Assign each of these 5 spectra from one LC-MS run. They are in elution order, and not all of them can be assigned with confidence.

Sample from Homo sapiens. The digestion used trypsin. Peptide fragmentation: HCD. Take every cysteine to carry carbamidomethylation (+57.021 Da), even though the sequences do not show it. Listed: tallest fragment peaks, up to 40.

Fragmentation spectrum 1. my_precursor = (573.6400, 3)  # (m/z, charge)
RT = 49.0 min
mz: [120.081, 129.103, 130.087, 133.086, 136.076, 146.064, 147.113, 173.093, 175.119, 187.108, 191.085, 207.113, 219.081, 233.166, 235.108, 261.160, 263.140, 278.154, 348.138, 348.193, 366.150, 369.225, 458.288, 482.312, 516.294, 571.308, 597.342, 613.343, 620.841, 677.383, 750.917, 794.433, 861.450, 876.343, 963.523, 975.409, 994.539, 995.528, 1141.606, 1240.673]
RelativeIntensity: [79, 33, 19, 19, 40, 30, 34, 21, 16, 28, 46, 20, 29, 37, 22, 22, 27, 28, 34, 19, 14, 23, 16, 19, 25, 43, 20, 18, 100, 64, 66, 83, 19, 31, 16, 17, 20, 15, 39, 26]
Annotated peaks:
  147.113 y1
  278.154 y2
  994.539 y9
  1141.606 y10
  571.308 y10^2
  1240.673 y11
  620.841 y11^2
  677.383 y12^2
  750.917 y13^2
  794.433 y14^2
  219.081 b2
  366.150 b3
  129.103 y1-18
  130.087 y1-17
  348.138 b3-18
  191.085 a2
  207.113 internal-SF-28
  233.166 internal-FI-28
  235.108 internal-SF
  261.160 internal-FI
  348.193 internal-SFI
  120.081 Imm-F
Putative peptide: MSFIVFSTRGTTLMK, 99%
Formula: C77H127N19O21S2
Error: +5.0 ppm
Matched intensity: 69%
Bond coverage: 8 of 14
Measured neutral mass: 1717.898 Da
Order taken from the database: S7-L13

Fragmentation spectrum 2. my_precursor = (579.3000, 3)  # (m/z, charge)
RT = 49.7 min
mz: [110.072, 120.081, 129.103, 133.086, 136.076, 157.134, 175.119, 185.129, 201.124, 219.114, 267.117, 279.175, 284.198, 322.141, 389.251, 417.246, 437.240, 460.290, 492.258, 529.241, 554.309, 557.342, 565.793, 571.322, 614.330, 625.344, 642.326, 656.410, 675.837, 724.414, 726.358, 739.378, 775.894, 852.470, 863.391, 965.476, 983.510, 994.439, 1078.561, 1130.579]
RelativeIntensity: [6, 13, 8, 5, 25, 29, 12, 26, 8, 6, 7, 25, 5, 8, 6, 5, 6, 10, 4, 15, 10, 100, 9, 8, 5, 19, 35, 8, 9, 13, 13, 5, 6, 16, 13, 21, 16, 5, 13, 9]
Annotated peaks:
  175.119 y1
  417.246 y3
  554.309 y4
  625.344 y5
  724.414 y6
  852.470 y7
  983.510 y8
  492.258 y8^2
  1130.579 y9
  565.793 y9^2
  675.837 y11^2
  726.358 y12^2
  775.894 y13^2
  185.129 b2
  284.198 b3
  157.134 a2
  201.124 internal-VT
  322.141 internal-TGY
  110.072 Imm-H
  120.081 Imm-F
  136.076 Imm-Y
Putative peptide: ALVTGYFMQVAHLER as its M+1 isotope, 90%
Formula: C79H123N21O21S
Matched intensity: 47%
Bond coverage: 11 of 14
Measured neutral mass: 1734.878 Da (M+1 peak)
Order taken from the database: A1-L2, G5-Y6, L13-E14

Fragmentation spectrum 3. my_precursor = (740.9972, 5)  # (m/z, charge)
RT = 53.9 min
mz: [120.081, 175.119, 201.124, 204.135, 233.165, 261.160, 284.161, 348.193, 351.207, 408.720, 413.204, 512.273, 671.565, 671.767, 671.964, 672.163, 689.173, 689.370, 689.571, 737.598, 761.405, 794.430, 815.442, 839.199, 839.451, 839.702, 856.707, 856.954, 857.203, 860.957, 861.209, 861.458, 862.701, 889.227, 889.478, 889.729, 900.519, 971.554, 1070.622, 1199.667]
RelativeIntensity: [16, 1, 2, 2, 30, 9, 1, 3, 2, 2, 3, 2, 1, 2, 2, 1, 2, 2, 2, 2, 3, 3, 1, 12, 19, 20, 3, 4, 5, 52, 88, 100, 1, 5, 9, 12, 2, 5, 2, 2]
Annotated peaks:
  175.119 y1
  351.207 y5^2
  408.720 y6^2
  761.405 y19^3
  794.430 y20^3
  671.565 y28^5
  261.160 b2
  348.193 b3
  233.165 a2
  737.598 precursor-17^5
  120.081 Imm-F
  671.767 y28^5 13C
  671.964 y28^5 13C2
  672.163 y28^5 13C3
Putative peptide: FISPQLRMSFIVFSTRGTTLMKLTEDREQIR, 60%; or other, 40%
Measured neutral mass: 3699.950 Da

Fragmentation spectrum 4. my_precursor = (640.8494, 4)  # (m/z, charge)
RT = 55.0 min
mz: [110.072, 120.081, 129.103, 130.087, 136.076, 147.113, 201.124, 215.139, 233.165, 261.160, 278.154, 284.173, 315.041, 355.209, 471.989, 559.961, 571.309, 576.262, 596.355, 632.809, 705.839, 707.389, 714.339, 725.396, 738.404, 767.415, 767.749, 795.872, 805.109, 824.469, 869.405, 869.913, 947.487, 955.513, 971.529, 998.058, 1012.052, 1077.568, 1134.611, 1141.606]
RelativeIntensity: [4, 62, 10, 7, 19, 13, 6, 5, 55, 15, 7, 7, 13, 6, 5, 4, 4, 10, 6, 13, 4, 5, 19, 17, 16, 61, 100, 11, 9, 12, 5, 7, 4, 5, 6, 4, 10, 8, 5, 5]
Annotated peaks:
  147.113 y1
  278.154 y2
  1141.606 y10
  571.309 y10^2
  738.404 y19^3
  767.415 y20^3
  805.109 y21^3
  261.160 b2
  129.103 y1-18
  130.087 y1-17
  955.513 b8-18
  233.165 a2
  201.124 internal-IS
  215.139 internal-TL
  120.081 Imm-F
  767.749 y20^3 13C
Putative peptide: FISPQLRMSFIVFSTRGTTLMK, 90%
Formula: C117H190N30O30S2
Error: -0.8 ppm
Matched intensity: 65%
Bond coverage: 6 of 21
Measured neutral mass: 2559.368 Da
Order taken from the database: P4-V12, F13-L20

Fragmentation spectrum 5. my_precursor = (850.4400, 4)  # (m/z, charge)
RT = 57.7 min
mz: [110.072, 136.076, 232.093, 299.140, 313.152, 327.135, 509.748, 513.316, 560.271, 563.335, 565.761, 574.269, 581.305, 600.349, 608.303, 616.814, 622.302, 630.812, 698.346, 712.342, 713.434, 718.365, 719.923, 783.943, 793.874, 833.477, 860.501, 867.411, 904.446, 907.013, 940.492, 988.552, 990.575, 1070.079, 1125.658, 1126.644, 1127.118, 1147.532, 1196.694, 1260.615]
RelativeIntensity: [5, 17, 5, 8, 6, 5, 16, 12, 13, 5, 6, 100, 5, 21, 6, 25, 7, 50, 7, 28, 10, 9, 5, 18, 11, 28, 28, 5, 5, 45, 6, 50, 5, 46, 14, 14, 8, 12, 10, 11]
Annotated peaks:
  513.316 y4
  600.349 y5
  713.434 y6
  860.501 y7
  1125.658 y9
  563.335 y9^2
  1196.694 y10
  783.943 y13^2
  833.477 y14^2
  907.013 y15^2
  988.552 y16^2
  1070.079 y17^2
  232.093 b3
  581.305 b6
  718.365 b7
  904.446 b8
  509.748 b9^2
  1147.532 b10
  574.269 b10^2
  1260.615 b11
  630.812 b11^2
  712.342 b12^2
  793.874 b13^2
  867.411 b14^2
  313.152 b4-18
  565.761 b10-17^2
  622.302 b11-17^2
  299.140 internal-YY-28
  327.135 internal-YY
  110.072 Imm-H
  136.076 Imm-Y
Putative peptide: SGSVLHHWNEIYYFVEQLAHKFISPQLR, 99%
Formula: C160H232N42O41
Error: -1.5 ppm
Matched intensity: 87%
Bond coverage: 17 of 27
Measured neutral mass: 3397.731 Da
Order taken from the database: S1-S3, V4-H6, E16-L18, H20-K21, P25-R28